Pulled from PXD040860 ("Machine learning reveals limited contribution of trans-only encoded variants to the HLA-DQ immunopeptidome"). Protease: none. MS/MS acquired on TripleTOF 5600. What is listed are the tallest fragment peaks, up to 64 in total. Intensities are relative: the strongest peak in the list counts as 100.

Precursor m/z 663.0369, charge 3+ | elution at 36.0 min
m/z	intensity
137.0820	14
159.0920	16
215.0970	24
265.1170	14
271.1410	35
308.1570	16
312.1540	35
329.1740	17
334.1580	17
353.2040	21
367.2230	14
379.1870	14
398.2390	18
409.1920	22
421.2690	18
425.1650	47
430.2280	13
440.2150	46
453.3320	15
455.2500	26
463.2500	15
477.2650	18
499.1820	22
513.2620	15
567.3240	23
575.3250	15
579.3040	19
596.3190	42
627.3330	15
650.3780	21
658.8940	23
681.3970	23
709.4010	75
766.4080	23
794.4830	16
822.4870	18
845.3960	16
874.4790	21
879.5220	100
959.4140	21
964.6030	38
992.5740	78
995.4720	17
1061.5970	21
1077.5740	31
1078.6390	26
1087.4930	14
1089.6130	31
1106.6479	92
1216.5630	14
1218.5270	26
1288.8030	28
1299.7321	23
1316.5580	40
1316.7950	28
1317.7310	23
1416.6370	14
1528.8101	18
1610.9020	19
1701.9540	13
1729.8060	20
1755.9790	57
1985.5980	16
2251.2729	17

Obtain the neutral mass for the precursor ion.
In daltons, 1986.089, from (m/z − 1.00728) × 3.

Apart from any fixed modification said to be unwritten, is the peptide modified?
The answer is no.

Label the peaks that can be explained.
440.2150 -> b_4; 596.3190 -> b_6; 709.4010 -> b_7; 822.4870 -> b_8; 879.5220 -> b_9; 992.5740 -> b_10; 1106.6479 -> b_11; 1316.7950 -> b_13; 658.8940 -> b_13^2+; 1528.8101 -> b_15; 1755.9790 -> b_17; 215.0970 -> y_2-NH3; 766.4080 -> y_7-H2O; 579.3040 -> b_6-NH3; 1089.6130 -> b_11-NH3; 1299.7321 -> b_13-NH3; 650.3780 -> b_13-NH3^2+; 1610.9020 -> b_16-NH3; 794.4830 -> a_8; 964.6030 -> a_10; 1078.6390 -> a_11; 312.1540 -> internal-PDV; 398.2390 -> internal-IGLN

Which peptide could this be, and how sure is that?
APRDGVIIGLNPLPDVQVN
Confidence: 0.99

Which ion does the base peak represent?
The identity of the m/z 879.5220 peak is b_9: the first 9 residues (APRDGVIIG), charge 1+.